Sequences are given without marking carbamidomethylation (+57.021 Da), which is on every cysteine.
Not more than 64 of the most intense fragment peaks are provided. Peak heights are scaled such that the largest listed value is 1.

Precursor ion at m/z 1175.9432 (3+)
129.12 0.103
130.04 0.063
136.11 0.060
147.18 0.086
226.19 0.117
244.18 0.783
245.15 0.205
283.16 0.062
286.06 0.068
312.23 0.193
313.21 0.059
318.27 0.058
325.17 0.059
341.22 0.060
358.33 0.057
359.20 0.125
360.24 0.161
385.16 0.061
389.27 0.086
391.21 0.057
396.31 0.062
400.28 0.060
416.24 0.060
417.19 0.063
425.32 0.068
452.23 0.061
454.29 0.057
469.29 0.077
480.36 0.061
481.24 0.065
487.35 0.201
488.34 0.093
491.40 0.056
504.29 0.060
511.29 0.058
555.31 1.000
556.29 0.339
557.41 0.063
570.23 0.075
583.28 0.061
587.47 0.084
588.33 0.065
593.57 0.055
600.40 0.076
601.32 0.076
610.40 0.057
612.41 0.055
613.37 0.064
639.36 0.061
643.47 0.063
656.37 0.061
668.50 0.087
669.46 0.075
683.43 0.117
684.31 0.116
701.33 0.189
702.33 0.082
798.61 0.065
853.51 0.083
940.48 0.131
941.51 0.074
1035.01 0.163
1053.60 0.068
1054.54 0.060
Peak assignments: 147.18 = y1 +K, 244.18 = y2 +P, 359.20 = y3 +D, 555.31 = y5 +PV, 668.50 = y6 +I, 853.51 = y8 +GQ, 701.33 = b7, 1053.60 = b11, 129.12 = y1-H2O, 226.19 = y2-H2O, 341.22 = y3-H2O, 613.37 = b6-NH3, 683.43 = b7-H2O, 940.48 = y9 or b10, 136.11 = Y immonium, 556.29 = y5 isotope, 702.33 = b7 isotope
Top hit: TIATENAPAAIGPYVQGVDLGSM[Oxidation]VITSGQIPVDPK (confidence 90%)
Molecular formula: C155H253N39O52S | Error: +0.1 ppm | Matched intensity: 49% | Backbone bonds with an ion: 8 of 34 | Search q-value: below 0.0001 | Precursor neutral mass: 3524.808 Da

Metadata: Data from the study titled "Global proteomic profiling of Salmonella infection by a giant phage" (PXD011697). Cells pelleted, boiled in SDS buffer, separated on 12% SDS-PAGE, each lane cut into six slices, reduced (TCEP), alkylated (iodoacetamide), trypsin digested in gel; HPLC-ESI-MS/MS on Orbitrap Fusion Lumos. Sample conditions: organism: Salmonella enterica serovar Typhimurium; material: cells; medium: M9CA medium with glucose. The proteins had been digested by trypsin. MS/MS acquired on Orbitrap Fusion Lumos. Fragments were measured at unit resolution, so match them within 0.5 m/z.